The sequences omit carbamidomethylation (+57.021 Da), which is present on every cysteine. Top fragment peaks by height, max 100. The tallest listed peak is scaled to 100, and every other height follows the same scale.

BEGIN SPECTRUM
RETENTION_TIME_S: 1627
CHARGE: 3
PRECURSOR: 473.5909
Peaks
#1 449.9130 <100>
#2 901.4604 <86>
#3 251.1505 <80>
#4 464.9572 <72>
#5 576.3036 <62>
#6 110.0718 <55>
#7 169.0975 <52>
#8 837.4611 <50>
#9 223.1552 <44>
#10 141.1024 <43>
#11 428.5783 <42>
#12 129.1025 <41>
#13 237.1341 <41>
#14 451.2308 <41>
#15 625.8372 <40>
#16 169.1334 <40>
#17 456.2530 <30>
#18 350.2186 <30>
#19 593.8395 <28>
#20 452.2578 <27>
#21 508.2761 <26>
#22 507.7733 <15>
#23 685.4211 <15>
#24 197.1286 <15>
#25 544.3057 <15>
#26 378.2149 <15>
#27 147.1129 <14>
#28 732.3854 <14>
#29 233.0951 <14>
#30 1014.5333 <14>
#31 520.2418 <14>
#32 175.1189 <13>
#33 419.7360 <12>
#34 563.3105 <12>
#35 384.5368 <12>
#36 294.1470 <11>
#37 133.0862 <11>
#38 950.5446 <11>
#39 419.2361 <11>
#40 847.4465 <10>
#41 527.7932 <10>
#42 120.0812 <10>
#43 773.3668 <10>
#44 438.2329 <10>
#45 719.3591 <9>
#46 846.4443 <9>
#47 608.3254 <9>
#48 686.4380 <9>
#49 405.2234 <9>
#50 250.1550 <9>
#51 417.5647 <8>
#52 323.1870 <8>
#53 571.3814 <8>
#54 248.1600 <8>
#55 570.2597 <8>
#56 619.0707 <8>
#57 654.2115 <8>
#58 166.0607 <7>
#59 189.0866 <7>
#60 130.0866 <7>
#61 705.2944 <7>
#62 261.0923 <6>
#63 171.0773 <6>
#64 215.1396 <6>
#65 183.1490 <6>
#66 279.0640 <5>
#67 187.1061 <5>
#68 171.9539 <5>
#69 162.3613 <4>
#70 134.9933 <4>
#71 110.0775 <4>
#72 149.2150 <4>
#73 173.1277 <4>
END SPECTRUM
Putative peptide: APVHLPQRPEM[Oxidation]K
Confidence: 99%
Other contenders: none
Modified residues: oxidation on M11; Calculated mass: 1417.7500 Da; Intensity explained: 52%; Protein: Bromodomain-containing protein 4 (BRD4, O60885); Species: Homo sapiens; Order not shown by the fragments: P6-R8, P9-E10
Marked peaks: 110.0718 = imm(H), 129.1025 = y1-H2O, 130.0866 = y1-NH3, 141.1024 = a2, 147.1129 = y1, 169.0975 = b2, 250.1550 = b3-H2O, 294.1470 = y2, 350.2186 = internal VHL, 384.5368 = y9 3+, 405.2234 = b4, 449.9130 = y11 3+, 451.2308 = y7 2+, 452.2578 = precursor-CH4SO 3+, 507.7733 = y8 2+, 520.2418 = y4, 544.3057 = y9-CH4SO 2+, 563.3105 = b10 2+, 576.3036 = y9 2+, 593.8395 = y10-CH4SO 2+, 625.8372 = y10 2+, 837.4611 = y7-CH4SO, 901.4604 = y7, 950.5446 = y8-CH4SO, 1014.5333 = y8

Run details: Sample: Homo sapiens. Protein cleavage by trypsin. Peptide fragmentation: HCD.